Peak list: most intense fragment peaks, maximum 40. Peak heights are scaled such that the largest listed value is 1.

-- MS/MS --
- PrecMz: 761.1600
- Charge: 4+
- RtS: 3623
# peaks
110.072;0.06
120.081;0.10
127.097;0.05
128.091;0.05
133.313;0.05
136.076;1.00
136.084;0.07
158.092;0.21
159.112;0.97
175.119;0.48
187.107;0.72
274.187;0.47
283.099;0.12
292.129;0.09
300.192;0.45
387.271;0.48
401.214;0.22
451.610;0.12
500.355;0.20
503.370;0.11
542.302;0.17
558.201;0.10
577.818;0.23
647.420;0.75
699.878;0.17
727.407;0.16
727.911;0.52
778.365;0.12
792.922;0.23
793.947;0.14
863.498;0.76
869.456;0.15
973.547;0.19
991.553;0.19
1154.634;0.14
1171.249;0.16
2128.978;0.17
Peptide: SVIAPLADQNISVFMLSTYQTDFILVR - very likely, 90%
Modified residues: none; Elemental formula: C139H221N33O41S; Calculated mass: 3040.5943 Da; Mass error: +5.4 ppm; Share of listed intensity explained: 70%; Backbone bonds with an ion: 10 of 26; Observed mass: 3040.611 Da; Residues whose order the peaks leave open: S1-V2, A4-T18, T21-D22
Annotated peaks: 120.081 (immonium F), 136.076 (immonium Y), 158.092 (y1-NH3), 159.112 (a2), 175.119 (y1), 187.107 (b2), 274.187 (y2), 292.129 (YQ internal), 300.192 (b3), 387.271 (y3), 500.355 (y4), 577.818 (y9 2+), 647.420 (y5), 863.498 (y7), 973.547 (y8-H2O), 991.553 (y8)

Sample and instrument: The sample under study is from Homo sapiens. Protein cleavage by trypsin. These are HCD spectra.